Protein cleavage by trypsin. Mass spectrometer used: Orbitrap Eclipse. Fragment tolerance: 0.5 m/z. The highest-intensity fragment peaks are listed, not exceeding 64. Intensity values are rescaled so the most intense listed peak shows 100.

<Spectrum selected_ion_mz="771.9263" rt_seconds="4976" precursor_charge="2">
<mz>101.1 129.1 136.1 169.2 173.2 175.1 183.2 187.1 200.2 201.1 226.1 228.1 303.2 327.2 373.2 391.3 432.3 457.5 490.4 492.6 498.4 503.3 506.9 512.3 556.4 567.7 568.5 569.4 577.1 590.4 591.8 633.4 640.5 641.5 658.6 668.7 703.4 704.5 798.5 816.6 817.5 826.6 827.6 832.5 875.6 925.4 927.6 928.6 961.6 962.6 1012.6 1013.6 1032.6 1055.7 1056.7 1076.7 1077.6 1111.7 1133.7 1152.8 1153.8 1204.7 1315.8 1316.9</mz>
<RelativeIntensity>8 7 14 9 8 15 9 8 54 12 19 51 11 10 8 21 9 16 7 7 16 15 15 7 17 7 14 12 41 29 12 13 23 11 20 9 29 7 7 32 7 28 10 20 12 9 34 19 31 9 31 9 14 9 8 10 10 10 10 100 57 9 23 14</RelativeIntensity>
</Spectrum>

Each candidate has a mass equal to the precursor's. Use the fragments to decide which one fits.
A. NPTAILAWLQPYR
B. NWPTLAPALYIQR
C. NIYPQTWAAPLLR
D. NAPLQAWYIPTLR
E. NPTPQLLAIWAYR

Best fit: C
The b and y ion matches total 1 for A, 2 for B, 13 for C, 1 for D and 4 for E.

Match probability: 99%
Peaks accounted for: immonium Y 136.1, y1 175.1, a2 200.2, b2 228.1, b3-H2O 373.2, b3 391.3, y4 498.4, y5 569.4, y10++ 577.1, y6 640.5, y6 isotope 641.5, y11++ 658.6, y7 826.6, y7 isotope 827.6, y8 927.6, y8 isotope 928.6, y9 1055.7, y10 1152.8, y10 isotope 1153.8, y11 1315.8, y11 isotope 1316.9